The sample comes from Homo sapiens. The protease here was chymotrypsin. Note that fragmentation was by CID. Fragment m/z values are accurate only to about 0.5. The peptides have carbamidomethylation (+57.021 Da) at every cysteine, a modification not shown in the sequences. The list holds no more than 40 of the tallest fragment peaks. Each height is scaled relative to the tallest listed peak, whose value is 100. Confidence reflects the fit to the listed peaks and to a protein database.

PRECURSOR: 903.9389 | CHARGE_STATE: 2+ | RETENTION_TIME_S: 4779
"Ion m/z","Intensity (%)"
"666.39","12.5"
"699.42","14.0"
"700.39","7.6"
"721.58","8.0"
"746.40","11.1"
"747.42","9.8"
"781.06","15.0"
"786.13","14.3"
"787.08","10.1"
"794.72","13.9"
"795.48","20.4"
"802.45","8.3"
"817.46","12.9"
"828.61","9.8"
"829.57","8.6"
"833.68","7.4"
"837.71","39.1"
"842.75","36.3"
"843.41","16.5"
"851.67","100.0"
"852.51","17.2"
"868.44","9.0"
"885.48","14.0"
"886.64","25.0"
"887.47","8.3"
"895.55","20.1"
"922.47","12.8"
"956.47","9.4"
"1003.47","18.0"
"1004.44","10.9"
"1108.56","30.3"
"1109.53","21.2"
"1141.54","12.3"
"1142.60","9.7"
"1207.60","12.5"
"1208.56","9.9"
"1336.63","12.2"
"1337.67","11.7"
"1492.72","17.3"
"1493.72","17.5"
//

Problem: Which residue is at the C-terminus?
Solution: S, serine.

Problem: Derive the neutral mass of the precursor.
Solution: Using (m/z − 1.00728) × 2, the mass is 1805.863 Da.

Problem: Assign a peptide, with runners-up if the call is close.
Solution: WQGVEVGEAGQGKDFIS
P(correct): 0.99

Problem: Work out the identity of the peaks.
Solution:
  666.39 y6
  699.42 b6
  700.39 b6 isotope
  721.58 b14++
  851.67 b16++ or y8
  868.44 b8-NH3
  885.48 b8
  922.47 y9
  956.47 b9
  1108.56 y11
  1109.53 y11 isotope
  1141.54 b11
  1142.60 b11 isotope
  1207.60 y12
  1208.56 y12 isotope
  1336.63 y13
  1337.67 y13 isotope
  1492.72 y15
  1493.72 y15 isotope